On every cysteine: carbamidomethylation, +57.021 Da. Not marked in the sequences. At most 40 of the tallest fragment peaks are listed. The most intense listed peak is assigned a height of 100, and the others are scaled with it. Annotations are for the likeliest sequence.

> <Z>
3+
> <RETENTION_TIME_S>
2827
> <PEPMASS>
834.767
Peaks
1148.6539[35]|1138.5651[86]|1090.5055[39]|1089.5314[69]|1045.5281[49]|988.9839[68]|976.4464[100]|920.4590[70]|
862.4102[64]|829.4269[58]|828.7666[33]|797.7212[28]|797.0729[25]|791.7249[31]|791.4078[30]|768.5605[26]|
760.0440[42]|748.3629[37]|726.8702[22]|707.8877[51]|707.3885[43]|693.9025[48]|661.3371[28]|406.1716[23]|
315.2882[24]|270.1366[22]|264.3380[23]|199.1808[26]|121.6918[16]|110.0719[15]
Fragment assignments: 661.3371 -> y6; 748.3629 -> y7; 862.4102 -> y8; 976.4464 -> y9; 1089.5314 -> y10; 920.4590 -> y16++; 988.9839 -> y17++; 1045.5281 -> y18++; 1138.5651 -> y20++; 797.0729 -> y21+++; 1148.6539 -> b10; 707.3885 -> b12++; 199.1808 -> a2; 828.7666 -> p-H2O+++; 110.0719 -> Imm-H; 707.8877 -> b12++ isotope
Candidate sequences:
* LLGELHTLRDQHLNNSSSSPQR 90%
PTMs: none; Matched intensity: 65%; Bond coverage: 11 of 21; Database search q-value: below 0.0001; Residues whose order the peaks leave open: G3-E4, T7-D10, Q11-H12, S17-R22

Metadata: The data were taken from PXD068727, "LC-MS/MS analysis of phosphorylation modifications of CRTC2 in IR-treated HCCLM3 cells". Source species: Homo sapiens. CRTC2 pull-down with Dynabeads from irradiated cells; reduction, alkylation, overnight trypsin digestion; EASY-nLC 1200 C18 nano-LC, 130 min gradient; Orbitrap Eclipse, data-dependent acquisition, MS1 60,000 and MS2 15,000 resolution. Recorded for this sample: strain: HCCLM3; material: cells; treatment: ionizing irradiation; extract: CRTC2 pull-down, tryptic digest. Proteins were cut into peptides with trypsin. Note that the data were acquired on Orbitrap Eclipse with HCD fragmentation.